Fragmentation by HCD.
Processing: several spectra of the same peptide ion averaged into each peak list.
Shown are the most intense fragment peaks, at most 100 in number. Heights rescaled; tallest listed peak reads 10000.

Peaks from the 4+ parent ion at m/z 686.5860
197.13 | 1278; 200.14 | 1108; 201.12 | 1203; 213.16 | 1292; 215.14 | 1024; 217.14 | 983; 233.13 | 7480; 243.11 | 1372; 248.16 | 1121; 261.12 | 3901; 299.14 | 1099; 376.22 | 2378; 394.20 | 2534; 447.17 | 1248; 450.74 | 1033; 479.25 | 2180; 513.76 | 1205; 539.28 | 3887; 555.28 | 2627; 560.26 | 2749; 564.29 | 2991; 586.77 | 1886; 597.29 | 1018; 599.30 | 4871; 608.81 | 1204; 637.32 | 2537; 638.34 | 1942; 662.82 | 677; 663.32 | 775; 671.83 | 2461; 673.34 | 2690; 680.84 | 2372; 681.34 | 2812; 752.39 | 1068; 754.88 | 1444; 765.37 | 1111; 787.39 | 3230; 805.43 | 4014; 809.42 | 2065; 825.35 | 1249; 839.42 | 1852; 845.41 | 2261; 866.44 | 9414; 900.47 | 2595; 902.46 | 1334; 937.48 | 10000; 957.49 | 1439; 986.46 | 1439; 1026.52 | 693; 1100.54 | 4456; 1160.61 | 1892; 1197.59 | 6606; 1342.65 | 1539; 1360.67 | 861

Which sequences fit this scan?
1. N[+0.9840]HGHIINIGSTAGSWPYAGGNVYGATK (confidence 0.99)

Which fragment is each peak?
937.48 y10; 866.44 y9; 233.13 int. PY-CO; 1197.59 y12; 599.30 y12++; 1100.54 y11; 261.12 int. PY; 539.28 y5; 787.39 b7; 564.29 b11-H2O++; 681.34 b14++ iso1; 560.26 b5; 673.34 b6; 900.47 b8; 637.32 b13++; 394.20 b7++; 671.83 b14-H2O++; 376.22 y4; 680.84 b14++; 479.25 b9++; 809.42 y8; 1342.65 b14-H2O; 957.49 b9; 447.17 b4; 513.76 b10-H2O++; 608.81 b12++; 248.16 y2; 752.39 y7; 450.74 b8++; 1360.67 b14; 1026.52 b10-H2O

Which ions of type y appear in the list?
y2, y4, y5, y7, y8, y9, y10, y11 and y12.

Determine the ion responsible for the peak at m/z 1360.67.
m/z 1360.67 corresponds to b14, i.e. the first 14 residues (NHGHIINIGSTAGS), charge 1+.

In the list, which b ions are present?
b4, b5, b6, b7, b8, b9, b12, b13 and b14.